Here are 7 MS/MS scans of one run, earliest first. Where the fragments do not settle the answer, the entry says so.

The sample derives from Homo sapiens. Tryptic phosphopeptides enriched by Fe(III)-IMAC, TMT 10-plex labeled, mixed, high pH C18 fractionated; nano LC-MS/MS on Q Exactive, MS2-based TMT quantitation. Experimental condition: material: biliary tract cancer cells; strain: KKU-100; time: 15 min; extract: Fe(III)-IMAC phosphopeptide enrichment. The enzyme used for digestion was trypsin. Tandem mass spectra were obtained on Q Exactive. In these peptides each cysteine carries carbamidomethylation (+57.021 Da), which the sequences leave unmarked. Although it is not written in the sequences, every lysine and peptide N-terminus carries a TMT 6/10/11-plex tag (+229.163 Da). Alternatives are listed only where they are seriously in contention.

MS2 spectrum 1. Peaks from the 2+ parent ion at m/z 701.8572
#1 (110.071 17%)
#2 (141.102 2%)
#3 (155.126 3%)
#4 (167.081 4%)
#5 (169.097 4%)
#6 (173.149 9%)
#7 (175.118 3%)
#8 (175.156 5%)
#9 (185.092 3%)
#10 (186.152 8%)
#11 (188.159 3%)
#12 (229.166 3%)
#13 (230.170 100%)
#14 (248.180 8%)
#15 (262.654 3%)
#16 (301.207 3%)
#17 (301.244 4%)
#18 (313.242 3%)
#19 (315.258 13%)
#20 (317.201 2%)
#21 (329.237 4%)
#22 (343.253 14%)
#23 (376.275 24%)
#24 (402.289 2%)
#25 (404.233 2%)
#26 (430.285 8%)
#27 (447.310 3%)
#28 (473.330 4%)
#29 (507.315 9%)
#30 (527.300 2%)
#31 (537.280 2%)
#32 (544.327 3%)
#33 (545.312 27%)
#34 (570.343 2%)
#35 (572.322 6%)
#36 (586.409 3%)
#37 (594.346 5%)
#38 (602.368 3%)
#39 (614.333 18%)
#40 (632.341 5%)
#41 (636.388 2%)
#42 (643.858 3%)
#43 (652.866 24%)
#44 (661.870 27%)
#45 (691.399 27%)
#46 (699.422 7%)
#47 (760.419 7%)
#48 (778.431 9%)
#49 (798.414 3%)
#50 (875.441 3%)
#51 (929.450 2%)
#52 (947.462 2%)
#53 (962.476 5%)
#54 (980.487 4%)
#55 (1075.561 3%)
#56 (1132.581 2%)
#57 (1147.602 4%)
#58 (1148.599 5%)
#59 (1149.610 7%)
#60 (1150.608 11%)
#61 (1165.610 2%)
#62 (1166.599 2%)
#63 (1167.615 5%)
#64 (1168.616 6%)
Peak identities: {"whole tag": 230.17, "a(1)": 315.26, "b(1)": 343.25, "y(1)": 376.28, "a(2)": 402.29, "b(2)": 430.29, "y(2)": 507.32, "b(3)-H2O": 527.30, "b(3)": 545.31, "y(3)": 594.35, "b(4)-H3PO4": 614.33, "precursor-H3PO4++": 652.87, "y(4)": 691.40, "y(5)-H3PO4": 760.42, "b(6)-H3PO4": 798.41, "y(6)-H3PO4": 875.44, "b(7)-H3PO4": 929.45, "y(7)-H3PO4": 962.48}
Possible sequences:
  LSDS[Phospho]PSMK: 99%
Elemental formula: C51[13C]8H102N11[15N]2O21PS | Error: +1.3 ppm | Cleavages seen: 7 of 7 | Order not shown by the fragments: none

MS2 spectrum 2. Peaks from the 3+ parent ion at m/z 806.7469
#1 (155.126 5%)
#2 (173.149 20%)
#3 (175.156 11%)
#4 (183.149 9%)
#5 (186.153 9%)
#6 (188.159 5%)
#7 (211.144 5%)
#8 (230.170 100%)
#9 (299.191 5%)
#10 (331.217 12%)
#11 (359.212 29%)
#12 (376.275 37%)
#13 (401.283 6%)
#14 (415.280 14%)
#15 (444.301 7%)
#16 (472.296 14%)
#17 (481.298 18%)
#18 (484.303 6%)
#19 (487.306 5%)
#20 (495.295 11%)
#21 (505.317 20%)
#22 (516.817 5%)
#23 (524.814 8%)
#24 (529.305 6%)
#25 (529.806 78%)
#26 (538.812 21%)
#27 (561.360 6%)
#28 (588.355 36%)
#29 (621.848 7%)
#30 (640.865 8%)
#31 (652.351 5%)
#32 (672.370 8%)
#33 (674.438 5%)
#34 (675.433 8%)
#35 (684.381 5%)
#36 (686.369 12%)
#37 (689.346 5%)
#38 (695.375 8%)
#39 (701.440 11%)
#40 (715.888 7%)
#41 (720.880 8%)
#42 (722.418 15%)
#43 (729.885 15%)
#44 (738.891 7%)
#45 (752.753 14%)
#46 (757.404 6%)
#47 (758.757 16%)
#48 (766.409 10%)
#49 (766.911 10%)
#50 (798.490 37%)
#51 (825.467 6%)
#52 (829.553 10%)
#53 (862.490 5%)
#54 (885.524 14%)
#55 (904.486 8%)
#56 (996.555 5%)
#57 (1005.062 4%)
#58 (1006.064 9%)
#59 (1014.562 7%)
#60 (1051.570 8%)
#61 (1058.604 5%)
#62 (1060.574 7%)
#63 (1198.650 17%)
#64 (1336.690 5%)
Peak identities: {"whole tag": 230.17, "a(1)": 331.22, "b(1)": 359.21, "y(1)": 376.28, "b(3)++": 415.28, "a(2)": 444.30, "b(2)": 472.30, "y(2)-H2O": 487.31, "b(4)++": 495.30, "y(2)": 505.32, "b(5)-H3PO4++": 529.81, "y(3)-CH4SO": 588.36, "b(7)-H3PO4++": 621.85, "y(3)": 652.35, "b(8)-H3PO4++": 686.37, "y(4)-CH4SO": 701.44, "b(9)-H3PO4++": 729.89, "y(5)-CH4SO": 798.49, "b(3)": 829.55, "y(5)": 862.49, "y(6)-CH4SO": 885.52, "y(7)-CH4SO": 1014.56, "b(5)-H3PO4": 1058.60, "y(9)-CH4SO": 1198.65}
Possible sequences:
  EIKCS[Phospho]PSESPLM[Oxidation]EK: 75%
  EIKCSPS[Phospho]ESPLM[Oxidation]EK: 20%
  EIKCSPSES[Phospho]PLM[Oxidation]EK: 5%

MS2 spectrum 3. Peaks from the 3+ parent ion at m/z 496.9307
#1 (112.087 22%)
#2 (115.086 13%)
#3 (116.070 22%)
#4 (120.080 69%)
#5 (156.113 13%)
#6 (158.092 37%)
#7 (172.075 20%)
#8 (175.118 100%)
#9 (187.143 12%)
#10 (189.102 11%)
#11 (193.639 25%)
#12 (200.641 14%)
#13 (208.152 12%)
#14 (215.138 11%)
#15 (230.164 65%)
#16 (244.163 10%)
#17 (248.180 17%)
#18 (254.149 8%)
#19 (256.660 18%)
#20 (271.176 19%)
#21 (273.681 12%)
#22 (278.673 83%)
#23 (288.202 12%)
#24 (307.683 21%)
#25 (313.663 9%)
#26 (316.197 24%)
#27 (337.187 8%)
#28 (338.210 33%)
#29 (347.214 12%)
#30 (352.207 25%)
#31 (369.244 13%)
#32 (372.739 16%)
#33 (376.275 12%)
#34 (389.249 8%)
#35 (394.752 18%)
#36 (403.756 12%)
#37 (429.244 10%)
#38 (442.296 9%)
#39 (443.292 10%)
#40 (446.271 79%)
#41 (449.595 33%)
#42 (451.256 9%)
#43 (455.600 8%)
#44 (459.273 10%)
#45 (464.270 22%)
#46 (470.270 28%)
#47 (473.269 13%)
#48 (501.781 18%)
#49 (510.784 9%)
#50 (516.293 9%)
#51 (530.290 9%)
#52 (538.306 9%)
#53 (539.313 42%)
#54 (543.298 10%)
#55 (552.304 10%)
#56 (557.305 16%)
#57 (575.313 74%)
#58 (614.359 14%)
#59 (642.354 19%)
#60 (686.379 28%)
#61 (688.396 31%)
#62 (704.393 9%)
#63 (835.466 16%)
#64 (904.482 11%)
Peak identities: {"immonium R-NH3": 112.09, "immonium F": 120.08, "y(1)-NH3": 158.09, "y(1)": 175.12, "int TL-CO": 187.14, "b(1)++": 193.64, "int TL": 215.14, "b(2)++": 244.16, "y(2)-NH3": 271.18, "b(3)-H3PO4++": 278.67, "y(2)": 288.20, "b(4)-H3PO4++": 352.21, "y(3)": 389.25, "y(4)-NH3": 429.24, "y(4)": 446.27, "precursor-H3PO4+++": 464.27, "b(6)-H3PO4++": 473.27, "b(7)-H3PO4++": 501.78, "b(8)-H3PO4++": 552.30, "y(5)-H2O": 557.31, "y(5)": 575.31, "y(6)": 688.40, "y(7)": 835.47, "y(8)-H3PO4": 904.48}
Possible sequences:
  RTS[Phospho]FLEGTLR: 98%
Elemental formula: C59[13C]4H107N17[15N]O21P | Error: +0.2 ppm | Cleavages seen: 9 of 9 | Order not shown by the fragments: none

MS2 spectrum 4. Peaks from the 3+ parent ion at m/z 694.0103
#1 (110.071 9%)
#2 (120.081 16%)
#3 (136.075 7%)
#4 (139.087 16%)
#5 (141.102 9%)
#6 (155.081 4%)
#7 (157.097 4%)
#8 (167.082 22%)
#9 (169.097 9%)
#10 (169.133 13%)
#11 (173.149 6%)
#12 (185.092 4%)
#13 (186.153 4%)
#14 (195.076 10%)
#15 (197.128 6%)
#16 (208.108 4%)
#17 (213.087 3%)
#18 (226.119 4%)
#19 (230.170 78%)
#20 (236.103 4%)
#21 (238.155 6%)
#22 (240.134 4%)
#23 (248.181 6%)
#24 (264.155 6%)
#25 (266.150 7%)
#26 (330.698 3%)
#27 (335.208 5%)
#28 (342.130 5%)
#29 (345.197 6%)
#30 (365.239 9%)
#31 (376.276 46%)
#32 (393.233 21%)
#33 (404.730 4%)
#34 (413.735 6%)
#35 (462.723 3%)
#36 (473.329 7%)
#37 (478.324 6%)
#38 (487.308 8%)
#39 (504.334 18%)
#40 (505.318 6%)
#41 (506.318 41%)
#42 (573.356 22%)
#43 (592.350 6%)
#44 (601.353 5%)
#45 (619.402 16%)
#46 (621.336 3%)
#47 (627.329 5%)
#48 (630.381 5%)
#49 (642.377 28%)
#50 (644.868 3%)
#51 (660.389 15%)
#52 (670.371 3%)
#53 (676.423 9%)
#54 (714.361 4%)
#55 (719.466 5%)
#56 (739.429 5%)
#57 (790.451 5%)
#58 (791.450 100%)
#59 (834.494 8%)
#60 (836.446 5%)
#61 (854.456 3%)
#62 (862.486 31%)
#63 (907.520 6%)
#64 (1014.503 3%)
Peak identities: {"immonium Y": 136.08, "int AP-CO": 141.10, "int PS-CO": 157.10, "int PS-H2O": 167.08, "int AP": 169.10, "int PV-CO": 169.13, "int PS": 185.09, "int PV": 197.13, "whole tag": 230.17, "y(4)-H3PO4++": 330.70, "a(1)": 365.24, "y(1)": 376.28, "b(1)": 393.23, "y(6)-H3PO4++": 462.72, "a(2)": 478.32, "y(2)-NH3": 487.31, "y(2)": 504.33, "b(2)": 506.32, "y(3)-H3PO4": 573.36, "b(3)": 619.40, "y(4)-H3PO4": 660.39, "b(4)": 676.42, "b(5)": 791.45, "a(6)": 834.49, "b(6)": 862.49}
Possible sequences:
  YLLGDAPVS[Phospho]PSS[Phospho]QK: 95%
Elemental formula: C81[13C]8H146N18[15N]2O32P2 | Error: -0.3 ppm | Cleavages seen: 8 of 13 | Order not shown by the fragments: P7-S12

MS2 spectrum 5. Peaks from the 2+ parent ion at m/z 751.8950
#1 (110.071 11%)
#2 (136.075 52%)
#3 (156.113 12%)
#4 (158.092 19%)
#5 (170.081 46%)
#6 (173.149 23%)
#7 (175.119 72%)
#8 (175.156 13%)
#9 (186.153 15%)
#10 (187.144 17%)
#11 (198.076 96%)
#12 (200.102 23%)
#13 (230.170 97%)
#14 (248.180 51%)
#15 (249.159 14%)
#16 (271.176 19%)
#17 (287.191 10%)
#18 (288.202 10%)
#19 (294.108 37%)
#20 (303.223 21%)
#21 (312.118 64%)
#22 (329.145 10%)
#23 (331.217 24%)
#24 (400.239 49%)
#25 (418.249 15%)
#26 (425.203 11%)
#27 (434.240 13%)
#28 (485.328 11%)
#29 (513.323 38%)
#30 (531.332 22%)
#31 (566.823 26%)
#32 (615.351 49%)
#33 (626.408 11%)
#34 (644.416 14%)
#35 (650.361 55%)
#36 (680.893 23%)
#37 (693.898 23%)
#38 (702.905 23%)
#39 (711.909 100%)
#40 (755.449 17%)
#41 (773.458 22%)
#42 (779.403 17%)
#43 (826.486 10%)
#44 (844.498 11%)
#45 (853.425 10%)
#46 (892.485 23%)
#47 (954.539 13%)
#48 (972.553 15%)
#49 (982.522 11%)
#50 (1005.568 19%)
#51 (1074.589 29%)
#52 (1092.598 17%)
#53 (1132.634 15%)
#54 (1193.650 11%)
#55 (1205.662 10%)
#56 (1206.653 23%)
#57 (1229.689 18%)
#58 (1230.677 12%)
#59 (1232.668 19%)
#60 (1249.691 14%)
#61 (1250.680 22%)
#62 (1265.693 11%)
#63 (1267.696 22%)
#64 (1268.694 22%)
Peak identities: {"immonium Y": 136.08, "y(1)-NH3": 158.09, "y(1)": 175.12, "whole tag": 230.17, "y(2)-NH3": 271.18, "y(2)": 288.20, "a(1)": 303.22, "int EAQ": 329.15, "b(1)": 331.22, "b(2)-H3PO4": 400.24, "y(3)-NH3": 434.24, "b(3)-H3PO4": 513.32, "b(4)-H3PO4": 626.41, "y(5)": 650.36, "precursor-H3PO4++": 702.91, "b(5)-H3PO4": 755.45, "y(6)": 779.40, "b(6)-H3PO4": 826.49, "b(5)": 853.43, "y(7)": 892.49, "b(7)-H3PO4": 954.54, "y(8)": 1005.57, "y(9)-H3PO4": 1074.59}
Possible sequences:
  TS[Phospho]IIEAQYLR: 98%
Elemental formula: C61[13C]4H109N15[15N]O22P | Error: +0.7 ppm | Cleavages seen: 7 of 9 | Order not shown by the fragments: A6-Y8

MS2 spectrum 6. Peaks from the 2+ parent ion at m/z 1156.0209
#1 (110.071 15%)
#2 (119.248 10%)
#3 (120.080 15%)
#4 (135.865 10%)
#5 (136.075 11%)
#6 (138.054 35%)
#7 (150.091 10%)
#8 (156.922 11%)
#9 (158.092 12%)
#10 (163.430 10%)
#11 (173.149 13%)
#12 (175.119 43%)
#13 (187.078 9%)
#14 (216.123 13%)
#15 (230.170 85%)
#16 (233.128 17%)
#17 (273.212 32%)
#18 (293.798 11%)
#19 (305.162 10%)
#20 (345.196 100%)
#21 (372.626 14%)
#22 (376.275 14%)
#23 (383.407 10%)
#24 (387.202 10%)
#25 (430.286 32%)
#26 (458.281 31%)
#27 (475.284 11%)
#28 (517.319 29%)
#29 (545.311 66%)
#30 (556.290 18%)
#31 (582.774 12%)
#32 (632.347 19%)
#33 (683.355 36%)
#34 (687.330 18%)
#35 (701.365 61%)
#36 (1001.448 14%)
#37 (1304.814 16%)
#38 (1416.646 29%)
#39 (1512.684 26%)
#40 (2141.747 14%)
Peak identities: {"immonium F": 120.08, "immonium Y": 136.08, "y(1)-NH3": 158.09, "y(1)": 175.12, "whole tag": 230.17, "y(2)-NH3": 305.16, "b(1)": 345.20, "a(2)": 430.29, "b(2)": 458.28, "a(3)": 517.32, "b(3)": 545.31, "y(4)": 556.29, "b(4)": 632.35, "y(5)": 687.33, "b(5)-H3PO4": 701.37, "y(8)": 1001.45, "y(13)": 1512.68}
Possible sequences:
  DLSSS[Phospho]PPGPYGQEMYAFR: 98%
Elemental formula: C97[13C]4H149N23[15N]O34PS | Error: +1.8 ppm | Cleavages seen: 9 of 17 | Order not shown by the fragments: P6-Y10, G11-E13, Y15-F17

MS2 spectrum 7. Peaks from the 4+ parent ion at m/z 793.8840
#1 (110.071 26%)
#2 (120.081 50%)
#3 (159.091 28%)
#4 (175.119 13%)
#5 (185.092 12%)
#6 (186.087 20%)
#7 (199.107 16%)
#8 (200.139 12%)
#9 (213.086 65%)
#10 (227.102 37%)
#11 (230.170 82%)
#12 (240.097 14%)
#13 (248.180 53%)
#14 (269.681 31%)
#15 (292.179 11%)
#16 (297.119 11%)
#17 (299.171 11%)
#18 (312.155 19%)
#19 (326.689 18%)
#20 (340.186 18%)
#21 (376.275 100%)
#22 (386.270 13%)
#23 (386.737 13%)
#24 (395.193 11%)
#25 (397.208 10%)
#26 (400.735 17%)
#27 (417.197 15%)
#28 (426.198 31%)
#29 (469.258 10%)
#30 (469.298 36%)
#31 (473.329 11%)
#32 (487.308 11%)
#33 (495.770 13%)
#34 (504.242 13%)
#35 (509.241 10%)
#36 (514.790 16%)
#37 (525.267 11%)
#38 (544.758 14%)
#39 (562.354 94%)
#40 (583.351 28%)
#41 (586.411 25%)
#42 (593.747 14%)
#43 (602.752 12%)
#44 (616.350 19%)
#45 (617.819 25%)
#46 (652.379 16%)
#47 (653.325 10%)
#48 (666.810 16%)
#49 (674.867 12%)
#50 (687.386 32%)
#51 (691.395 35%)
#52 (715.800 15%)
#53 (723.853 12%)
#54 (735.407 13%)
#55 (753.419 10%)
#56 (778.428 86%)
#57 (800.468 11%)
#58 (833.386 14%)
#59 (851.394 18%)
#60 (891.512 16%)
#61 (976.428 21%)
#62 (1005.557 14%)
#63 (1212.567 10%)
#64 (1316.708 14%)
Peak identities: {"immonium W": 159.09, "whole tag": 230.17, "b(3)-H3PO4++": 292.18, "int LGQ": 299.17, "int PDV": 312.16, "int PEL": 340.19, "y(1)": 376.28, "b(1)": 386.27, "int PELG": 397.21, "b(5)-H3PO4++": 426.20, "int PELGQ": 525.27, "y(2)": 562.35, "b(3)-H3PO4": 583.35, "b(8)-H2O++": 593.75, "b(8)++": 602.75, "a(3)": 653.33, "b(10)-H3PO4++": 666.81, "y(3)": 691.40, "b(10)++": 715.80, "y(4)": 778.43, "b(5)-H3PO4": 851.39, "y(5)": 891.51, "y(6)": 1005.56, "y(9)": 1316.71}
Possible sequences:
  RQS[Phospho]ST[Phospho]PSAPELGQQPDVNISEWK: 75%
  RQS[Phospho]S[Phospho]TPSAPELGQQPDVNISEWK: 20%